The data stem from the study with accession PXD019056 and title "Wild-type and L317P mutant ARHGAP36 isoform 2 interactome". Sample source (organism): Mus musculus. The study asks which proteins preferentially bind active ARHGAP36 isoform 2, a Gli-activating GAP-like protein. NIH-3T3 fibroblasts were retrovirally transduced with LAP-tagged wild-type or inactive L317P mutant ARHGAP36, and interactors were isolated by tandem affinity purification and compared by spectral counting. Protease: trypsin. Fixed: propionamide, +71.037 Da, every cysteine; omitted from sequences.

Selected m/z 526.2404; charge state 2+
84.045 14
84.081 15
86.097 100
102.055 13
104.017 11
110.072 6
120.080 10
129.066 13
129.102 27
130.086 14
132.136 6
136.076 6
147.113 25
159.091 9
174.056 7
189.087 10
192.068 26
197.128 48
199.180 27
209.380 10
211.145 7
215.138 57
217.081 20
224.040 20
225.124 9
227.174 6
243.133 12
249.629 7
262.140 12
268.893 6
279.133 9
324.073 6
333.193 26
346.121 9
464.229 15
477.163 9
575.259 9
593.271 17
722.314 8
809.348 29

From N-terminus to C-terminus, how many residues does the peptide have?
8 residues long.

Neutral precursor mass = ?
Subtract 1.00728 from the m/z and multiply the result by 2: 1050.466 Da.

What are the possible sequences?
EISEEMWK, confident, 99%

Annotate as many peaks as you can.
{"immonium L/I": 86.097, "a(2)": 215.138, "y(6)": 809.348, "y(1)-H2O": 129.102, "y(2)": 333.193, "y(1)": 147.113, "internal SE": 217.081, "y(4)": 593.271, "immonium K-NH3": 84.081, "y(3)": 464.229, "immonium E-H2O": 84.045, "y(1)-NH3": 130.086, "a(1)": 102.055, "b(2)": 243.133, "internal SE-CO": 189.087, "immonium W": 159.091, "internal SEE": 346.121, "internal SEEM": 477.163, "y(4)-H2O": 575.259, "b(2)-H2O": 225.124, "y(5)": 722.314}

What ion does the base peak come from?
Ion immonium L/I is the peak at m/z 86.097: the immonium ion of leucine or isoleucine.

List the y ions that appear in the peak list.
y1, y2, y3, y4, y5 and y6.

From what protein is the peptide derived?
Uncharacterized protein (H60a, Q3TM01), residues 82 to 89.

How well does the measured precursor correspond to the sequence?
Calculated m/z 526.2419 implies an error of -2.8 ppm.